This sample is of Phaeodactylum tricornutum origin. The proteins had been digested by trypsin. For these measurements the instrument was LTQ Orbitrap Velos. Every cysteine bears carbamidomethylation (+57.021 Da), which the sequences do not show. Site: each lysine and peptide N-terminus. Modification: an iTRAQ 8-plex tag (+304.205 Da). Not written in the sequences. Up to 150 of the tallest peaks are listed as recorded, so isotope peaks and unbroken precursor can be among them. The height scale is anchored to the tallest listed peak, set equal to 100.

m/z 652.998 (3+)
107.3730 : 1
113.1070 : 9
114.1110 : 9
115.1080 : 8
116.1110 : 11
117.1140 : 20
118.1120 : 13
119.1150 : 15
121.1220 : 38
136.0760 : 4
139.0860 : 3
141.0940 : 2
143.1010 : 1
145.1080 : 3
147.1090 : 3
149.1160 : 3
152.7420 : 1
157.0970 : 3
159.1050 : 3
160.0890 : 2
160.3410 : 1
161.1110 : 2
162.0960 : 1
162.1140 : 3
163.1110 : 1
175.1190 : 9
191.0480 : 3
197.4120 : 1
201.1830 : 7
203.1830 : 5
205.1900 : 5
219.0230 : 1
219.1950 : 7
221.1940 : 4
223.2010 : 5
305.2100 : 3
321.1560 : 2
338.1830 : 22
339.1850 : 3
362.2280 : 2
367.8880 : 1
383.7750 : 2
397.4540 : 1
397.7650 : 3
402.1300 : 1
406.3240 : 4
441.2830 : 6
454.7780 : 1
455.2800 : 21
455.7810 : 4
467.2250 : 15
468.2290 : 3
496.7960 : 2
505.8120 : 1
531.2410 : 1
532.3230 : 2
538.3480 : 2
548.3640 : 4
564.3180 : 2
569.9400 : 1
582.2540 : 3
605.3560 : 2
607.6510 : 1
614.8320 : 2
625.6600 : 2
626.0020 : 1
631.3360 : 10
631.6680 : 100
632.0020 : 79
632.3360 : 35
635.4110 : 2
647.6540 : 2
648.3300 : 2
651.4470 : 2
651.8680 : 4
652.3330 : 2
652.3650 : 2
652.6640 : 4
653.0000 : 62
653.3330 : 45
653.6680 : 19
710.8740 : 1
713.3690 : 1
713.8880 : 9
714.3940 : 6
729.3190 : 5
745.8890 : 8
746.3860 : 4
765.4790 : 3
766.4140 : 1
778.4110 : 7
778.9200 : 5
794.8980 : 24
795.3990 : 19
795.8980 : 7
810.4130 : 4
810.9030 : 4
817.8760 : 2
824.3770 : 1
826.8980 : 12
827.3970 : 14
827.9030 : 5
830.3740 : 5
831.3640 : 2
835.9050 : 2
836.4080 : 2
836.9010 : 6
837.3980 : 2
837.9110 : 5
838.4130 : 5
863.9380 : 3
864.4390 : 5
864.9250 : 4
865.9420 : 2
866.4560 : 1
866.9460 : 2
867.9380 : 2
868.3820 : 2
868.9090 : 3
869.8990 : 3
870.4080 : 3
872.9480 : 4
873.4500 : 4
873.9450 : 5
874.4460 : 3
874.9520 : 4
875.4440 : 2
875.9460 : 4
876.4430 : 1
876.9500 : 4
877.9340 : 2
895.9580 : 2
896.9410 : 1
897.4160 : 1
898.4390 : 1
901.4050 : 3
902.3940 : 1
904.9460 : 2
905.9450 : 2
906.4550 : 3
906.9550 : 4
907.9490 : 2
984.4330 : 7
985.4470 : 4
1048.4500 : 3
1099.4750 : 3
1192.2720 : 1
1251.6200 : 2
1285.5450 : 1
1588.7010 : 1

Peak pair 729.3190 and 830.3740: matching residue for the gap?
The spacing comes out at 101.0550. That corresponds to threonine (T), residue mass 101.0477.

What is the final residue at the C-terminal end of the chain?
R, that is, arginine.

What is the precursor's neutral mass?
1955.972 Da, the result of (m/z minus 1.00728) times 3.

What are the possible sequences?
GKDM(ox)ATFDQ(deam)YR
Certainty: 0.99
Competing matches: none close

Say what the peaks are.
{"113.1070": "tag reporter", "114.1110": "tag reporter", "115.1080": "tag reporter", "116.1110": "tag reporter", "117.1140": "tag reporter", "118.1120": "tag reporter", "119.1150": "tag reporter", "121.1220": "tag reporter", "136.0760": "Imm-Y", "175.1190": "y1", "305.2100": "tag ion", "321.1560": "y2-NH3", "338.1830": "y2", "339.1850": "y2 M+1", "362.2280": "b1", "397.7650": "b2^2", "455.2800": "b3^2", "455.7810": "b3^2 M+1", "467.2250": "y3", "468.2290": "y3 M+1", "564.3180": "b5^2", "582.2540": "y4", "631.6680": "p-CH4SO^3", "632.0020": "p-CH4SO^3 M+1", "632.3360": "p-CH4SO^3 M+2", "653.0000": "p^3", "653.3330": "p^3 M+1", "653.6680": "p^3 M+2", "729.3190": "y5", "745.8890": "b8^2", "746.3860": "b8^2 M+1", "810.4130": "b9^2", "830.3740": "y6", "901.4050": "y7", "1048.4500": "y8", "1099.4750": "y9-CH4SO"}

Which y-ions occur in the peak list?
y1, y2, y3, y4, y5, y6, y7 and y8.